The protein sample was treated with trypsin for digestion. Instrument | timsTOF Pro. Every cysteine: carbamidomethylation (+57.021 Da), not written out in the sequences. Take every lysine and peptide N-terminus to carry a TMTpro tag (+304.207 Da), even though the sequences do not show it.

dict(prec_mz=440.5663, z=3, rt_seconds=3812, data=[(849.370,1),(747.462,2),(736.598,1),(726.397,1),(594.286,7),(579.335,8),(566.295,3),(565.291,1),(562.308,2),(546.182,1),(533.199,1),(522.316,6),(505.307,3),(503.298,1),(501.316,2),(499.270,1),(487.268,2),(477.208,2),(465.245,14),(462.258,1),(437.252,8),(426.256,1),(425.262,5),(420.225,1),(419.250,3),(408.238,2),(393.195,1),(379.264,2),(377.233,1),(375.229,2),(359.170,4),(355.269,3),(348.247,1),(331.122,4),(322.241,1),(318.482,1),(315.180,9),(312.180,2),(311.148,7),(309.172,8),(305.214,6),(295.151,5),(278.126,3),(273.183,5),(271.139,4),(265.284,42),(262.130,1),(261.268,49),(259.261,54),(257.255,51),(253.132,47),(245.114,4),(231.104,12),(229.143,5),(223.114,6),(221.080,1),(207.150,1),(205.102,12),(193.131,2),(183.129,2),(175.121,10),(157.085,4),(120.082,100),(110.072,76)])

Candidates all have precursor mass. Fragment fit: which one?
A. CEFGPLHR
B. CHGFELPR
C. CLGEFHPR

Which one? A, CEFGPLHR. Count of matched b and y ions: 8 for A, 3 for B and 2 for C.

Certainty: 99%
Fragment ions: 110.072 Imm-H | 120.082 Imm-F | 175.121 y1+ | 295.151 y2-NH3+ | 305.214 tag ion | 312.180 y2+ | 408.238 y3-NH3+ | 425.262 y3+ | 437.252 a1+ | 465.245 b1+ | 522.316 y4+ | 562.308 y5-NH3+ | 566.295 a2+ | 579.335 y5+ | 594.286 b2+ | 726.397 y6+